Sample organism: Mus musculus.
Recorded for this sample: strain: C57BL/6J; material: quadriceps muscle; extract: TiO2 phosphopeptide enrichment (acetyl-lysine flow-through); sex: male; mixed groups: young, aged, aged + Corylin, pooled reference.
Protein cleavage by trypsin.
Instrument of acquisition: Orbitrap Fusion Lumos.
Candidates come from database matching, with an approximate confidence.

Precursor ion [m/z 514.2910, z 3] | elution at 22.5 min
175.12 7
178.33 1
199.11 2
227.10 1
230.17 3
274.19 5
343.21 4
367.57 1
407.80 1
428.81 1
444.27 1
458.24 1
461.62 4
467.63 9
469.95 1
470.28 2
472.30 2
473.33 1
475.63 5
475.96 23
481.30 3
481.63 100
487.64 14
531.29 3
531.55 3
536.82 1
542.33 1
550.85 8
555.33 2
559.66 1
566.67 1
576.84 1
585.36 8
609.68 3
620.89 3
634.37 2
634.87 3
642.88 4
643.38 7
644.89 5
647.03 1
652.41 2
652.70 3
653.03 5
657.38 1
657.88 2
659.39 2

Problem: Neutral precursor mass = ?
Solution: Multiplying (m/z − 1.00728) by 3 gives a neutral mass of 1539.851 Da.

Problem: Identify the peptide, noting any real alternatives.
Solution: [TMT6plex]-LK[TMT6plex]REDS[Phospho]VR
Est. probability: 0.98

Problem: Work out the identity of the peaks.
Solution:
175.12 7 y1
178.33 1 unassigned
199.11 2 unassigned
227.10 1 unassigned
230.17 3 cleaved tag
274.19 5 y2
343.21 4 y3-H3PO4
367.57 1 unassigned
407.80 1 unassigned
428.81 1 b3^2
444.27 1 unassigned
458.24 1 y4-H3PO4
461.62 4 unassigned
467.63 9 unassigned
469.95 1 unassigned
470.28 2 unassigned
472.30 2 unassigned
473.33 1 unassigned
475.63 5 unassigned
475.96 23 unassigned
481.30 3 unassigned
481.63 100 precursor-H3PO4^3
487.64 14 unassigned
531.29 3 unassigned
531.55 3 unassigned
536.82 1 unassigned
542.33 1 b5-NH3^2
550.85 8 b5^2
555.33 2 unassigned
559.66 1 unassigned
566.67 1 unassigned
576.84 1 unassigned
585.36 8 b6-H3PO4^2
609.68 3 unassigned
620.89 3 unassigned
634.37 2 unassigned
634.87 3 unassigned
642.88 4 unassigned
643.38 7 unassigned
644.89 5 unassigned
647.03 1 unassigned
652.41 2 unassigned
652.70 3 unassigned
653.03 5 unassigned
657.38 1 unassigned
657.88 2 unassigned
659.39 2 unassigned

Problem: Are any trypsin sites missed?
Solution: Count: 2. Location: after K2 and R3.